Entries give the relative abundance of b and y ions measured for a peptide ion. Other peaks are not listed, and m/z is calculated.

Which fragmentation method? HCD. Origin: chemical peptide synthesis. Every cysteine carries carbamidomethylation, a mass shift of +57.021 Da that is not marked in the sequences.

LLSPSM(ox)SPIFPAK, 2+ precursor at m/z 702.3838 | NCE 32
147.1128	28	y1
218.1499	12	y2
227.1754	59	b2
314.2074	15	b3
315.2027	100	y3
336.7076	1	y6²⁺
453.7413	2	y8²⁺
462.2711	30	y4
497.2573	4	y9²⁺
545.7837	89	y10²⁺
589.2997	44	y11²⁺
645.3276	2	b6
672.4079	33	y6
732.3597	3	b7
759.4399	30	y7
906.4753	13	y8
942.4965	2	b9
993.5074	28	y9
1089.5649	2	b10
1090.5602	35	y10
1177.5922	27	y11
1290.6763	2	y12

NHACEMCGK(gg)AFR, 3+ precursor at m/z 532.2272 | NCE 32
175.1190	29	y1
252.1091	43	b2
306.6134	7	b5²⁺
318.1848	10	y4²⁺
322.1874	27	y2
323.1462	19	b3
346.6956	7	y5²⁺
393.2245	63	y3
426.7109	15	y6²⁺
483.1769	25	b4
492.2311	6	y7²⁺
612.2195	85	b5
635.3624	29	y4
692.3839	100	y5
740.8157	12	y11²⁺
743.2599	30	b6
852.4145	75	y6
903.2906	6	b7
983.4550	11	y7
1112.4976	7	y8

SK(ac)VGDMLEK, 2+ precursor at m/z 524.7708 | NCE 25
147.1128	4	y1
258.1448	68	b2
276.1554	4	y2
357.2133	21	b3
389.2395	2	y3
481.2548	8	y8²⁺
520.2800	5	y4
529.2617	1	b5
635.3069	3	y5
692.3284	56	y6
773.3862	2	b7
791.3968	100	y7
902.4288	1	b8

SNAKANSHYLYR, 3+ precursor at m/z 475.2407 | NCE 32
175.1190	23	y1
273.1194	1	b3
338.1823	21	y2
376.1979	25	y5²⁺
401.2143	19	b4
419.7140	19	y6²⁺
451.2664	44	y3
472.2514	2	b5
476.7354	22	y7²⁺
512.2540	85	y8²⁺
576.3015	26	y9²⁺
611.8200	8	y10²⁺
614.3297	100	y4
668.8415	7	y11²⁺
673.3264	2	b7
751.3886	22	y5
838.4206	23	y6
952.4636	27	y7
973.4486	2	b9
1023.5007	27	y8

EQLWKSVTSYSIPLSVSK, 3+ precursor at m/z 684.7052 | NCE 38
147.1128	6	y1
234.1448	21	y2
258.1085	17	b2
315.6947	12	y6²⁺
333.2133	11	y3
371.1925	10	b3
420.2453	29	y4
497.2844	2	y9²⁺
533.3293	10	y5
557.2719	4	b4
630.3821	100	y6
685.3668	3	b5
743.4662	7	y7
772.3988	3	b6
830.4982	11	y8
871.4672	2	b7
993.5615	2	y9
1059.5470	2	b9
1080.5935	2	y10
1181.6412	2	y11

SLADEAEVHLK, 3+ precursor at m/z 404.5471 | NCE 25
147.1128	9	y1
201.1234	47	b2
248.6657	3	y4²⁺
260.1969	12	y2
272.1605	3	b3
348.7056	5	y6²⁺
387.1874	2	b4
397.2558	19	y3
413.2269	15	y7²⁺
470.7404	38	y8²⁺
496.3242	24	y4
506.2589	100	y9²⁺
516.2300	1	b5
562.8010	5	y10²⁺
587.2672	1	b6
625.3668	32	y5
696.4039	47	y6
825.4465	26	y7
940.4734	10	y8

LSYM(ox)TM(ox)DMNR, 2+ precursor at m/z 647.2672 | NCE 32
175.1190	24	y1
201.1234	22	b2
289.1619	13	y2
364.1867	7	b3
420.2024	30	y3
465.6775	14	y7²⁺
535.2293	30	y4
547.2092	29	y8²⁺
590.7252	5	y9²⁺
682.2647	28	y5
783.3124	100	y6
930.3478	44	y7
1093.4111	19	y8
1180.4431	14	y9